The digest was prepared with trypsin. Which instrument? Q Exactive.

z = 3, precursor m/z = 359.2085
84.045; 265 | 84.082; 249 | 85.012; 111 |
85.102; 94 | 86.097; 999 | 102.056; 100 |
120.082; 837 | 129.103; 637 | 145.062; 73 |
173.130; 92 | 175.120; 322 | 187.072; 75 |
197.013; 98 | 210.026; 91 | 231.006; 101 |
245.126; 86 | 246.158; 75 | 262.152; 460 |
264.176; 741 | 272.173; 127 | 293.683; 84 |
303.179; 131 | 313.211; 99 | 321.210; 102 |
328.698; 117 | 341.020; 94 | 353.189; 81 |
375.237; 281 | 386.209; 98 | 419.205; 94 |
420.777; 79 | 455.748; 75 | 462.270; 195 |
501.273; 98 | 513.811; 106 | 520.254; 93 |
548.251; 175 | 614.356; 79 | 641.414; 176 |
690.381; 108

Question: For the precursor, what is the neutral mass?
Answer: The neutral mass is 1074.604 Da, from (m/z − 1.00728) × 3.

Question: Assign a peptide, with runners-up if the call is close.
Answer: SGLKDLSISR
Match confidence: firm, 99%

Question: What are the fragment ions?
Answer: 175.120 y1 | 262.152 y2 | 375.237 y3 | 462.270 y4 | 690.381 y6 | 145.062 b2 | 501.273 b5 | 614.356 b6 | 245.126 y2-NH3 | 84.082 imm. K-NH3 | 86.097 imm. L/I

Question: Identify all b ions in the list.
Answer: b2, b5 and b6.

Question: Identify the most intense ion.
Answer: The ion at m/z 86.097 is imm. L/I, corresponding to the immonium ion of leucine or isoleucine.

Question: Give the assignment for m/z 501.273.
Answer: The signal at m/z 501.273 is annotated b5: the first 5 residues (SGLKD), charge 1+.